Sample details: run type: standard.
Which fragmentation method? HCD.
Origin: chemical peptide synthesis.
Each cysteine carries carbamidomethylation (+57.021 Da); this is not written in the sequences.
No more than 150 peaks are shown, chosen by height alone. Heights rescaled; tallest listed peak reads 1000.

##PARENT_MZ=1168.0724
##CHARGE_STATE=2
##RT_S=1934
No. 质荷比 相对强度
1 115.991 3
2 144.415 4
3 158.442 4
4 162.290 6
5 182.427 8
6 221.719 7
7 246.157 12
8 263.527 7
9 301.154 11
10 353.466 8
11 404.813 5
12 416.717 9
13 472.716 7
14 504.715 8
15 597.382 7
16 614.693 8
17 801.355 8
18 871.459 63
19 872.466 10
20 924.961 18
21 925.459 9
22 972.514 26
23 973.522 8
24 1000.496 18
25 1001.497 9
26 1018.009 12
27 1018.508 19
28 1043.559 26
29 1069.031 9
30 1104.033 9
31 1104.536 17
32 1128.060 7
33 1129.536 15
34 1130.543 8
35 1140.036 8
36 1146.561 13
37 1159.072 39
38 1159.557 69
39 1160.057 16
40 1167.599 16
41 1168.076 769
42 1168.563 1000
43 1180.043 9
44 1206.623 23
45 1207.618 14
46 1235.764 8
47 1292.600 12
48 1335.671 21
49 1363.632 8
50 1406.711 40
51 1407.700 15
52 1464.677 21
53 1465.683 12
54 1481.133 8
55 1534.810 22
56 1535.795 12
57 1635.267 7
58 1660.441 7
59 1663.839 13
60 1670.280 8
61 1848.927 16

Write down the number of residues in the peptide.
Number of residues: 22.

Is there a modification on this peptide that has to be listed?
No, none.

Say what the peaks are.
246.157 -> y2 | 871.459 -> y8 | 972.514 -> y9 | 1043.559 -> y10 | 1206.623 -> y11 | 1335.671 -> y12 | 1406.711 -> y13 | 1534.810 -> y14 | 1663.839 -> y15 | 1848.927 -> y17 | 924.961 -> y17++ | 1018.009 -> y18++ | 1104.033 -> y20++ | 301.154 -> b4 | 801.355 -> b8 | 1000.496 -> b10 | 1129.536 -> b11 | 1292.600 -> b12 | 1363.632 -> b13 | 1464.677 -> b14 | 1159.072 -> precursor-H2O++ | 1159.557 -> precursor-NH3++ | 1168.076 -> precursor++ | 872.466 -> y8 iso1 | 925.459 -> y17++ iso1 | 973.522 -> y9 iso1 | 1001.497 -> b10 iso1 | 1018.508 -> y18++ iso1 | 1104.536 -> y20++ iso1 | 1130.543 -> b11 iso1 | 1160.057 -> precursor-NH3++ iso1 | 1207.618 -> y11 iso1 | 1465.683 -> b14 iso1

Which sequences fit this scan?
GAATWGQEKAEYATPLGTQEAR
Match probability: 99%

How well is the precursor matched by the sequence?
Calculated m/z 1168.0693 implies an error of +2.7 ppm.

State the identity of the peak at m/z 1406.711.
The ion y13 accounts for m/z 1406.711: the last 13 residues (AEYATPLGTQEAR), charge 1+.

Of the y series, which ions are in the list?
y2, y8, y9, y10, y11, y12, y13, y14, y15, y17, y18 and y20.

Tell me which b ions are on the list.
b4, b8, b10, b11, b12, b13 and b14.